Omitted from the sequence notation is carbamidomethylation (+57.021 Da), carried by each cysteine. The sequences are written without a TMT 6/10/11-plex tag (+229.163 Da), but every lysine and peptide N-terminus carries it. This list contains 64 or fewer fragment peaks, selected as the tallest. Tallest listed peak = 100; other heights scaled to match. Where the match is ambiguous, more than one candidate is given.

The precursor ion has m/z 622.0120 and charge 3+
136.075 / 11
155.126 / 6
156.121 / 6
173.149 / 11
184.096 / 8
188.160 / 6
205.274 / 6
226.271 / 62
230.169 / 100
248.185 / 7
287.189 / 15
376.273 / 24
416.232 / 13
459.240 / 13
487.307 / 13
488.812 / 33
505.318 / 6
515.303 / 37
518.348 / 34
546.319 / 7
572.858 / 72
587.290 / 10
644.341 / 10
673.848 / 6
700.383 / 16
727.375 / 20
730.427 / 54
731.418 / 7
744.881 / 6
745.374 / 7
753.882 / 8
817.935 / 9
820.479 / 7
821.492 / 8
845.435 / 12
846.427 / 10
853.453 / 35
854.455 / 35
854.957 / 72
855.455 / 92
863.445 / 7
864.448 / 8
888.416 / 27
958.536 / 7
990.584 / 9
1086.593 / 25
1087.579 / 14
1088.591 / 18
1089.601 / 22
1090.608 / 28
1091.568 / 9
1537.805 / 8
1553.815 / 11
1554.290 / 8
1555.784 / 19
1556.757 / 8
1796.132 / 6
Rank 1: GEVEEDKENK
Match confidence: 0.95
Mods: only the fixed ones
Calculated mass: 1863.0194 Da
Precursor error: -2.8 ppm
Cleavages seen: 7 of 9
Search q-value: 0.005
Residues whose order the peaks leave open: K7-N9
Assigned peaks: 230.17 intact tag, 515.30 b3, 488.81 y4 2+, 888.42 b6, 376.27 y1, 287.19 b1, 487.31 a3, 416.23 b2, 644.34 b4, 546.32 y5 2+, 744.88 b9 2+

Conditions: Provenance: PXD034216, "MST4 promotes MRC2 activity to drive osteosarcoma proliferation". Sample origin: Homo sapiens. Recorded for this sample: strain: SaOS-2; material: osteosarcoma cells; tmt mix: MST4 overexpression and empty vector control, three replicates each. The proteins had been digested by trypsin. These are HCD spectra acquired on Orbitrap Fusion.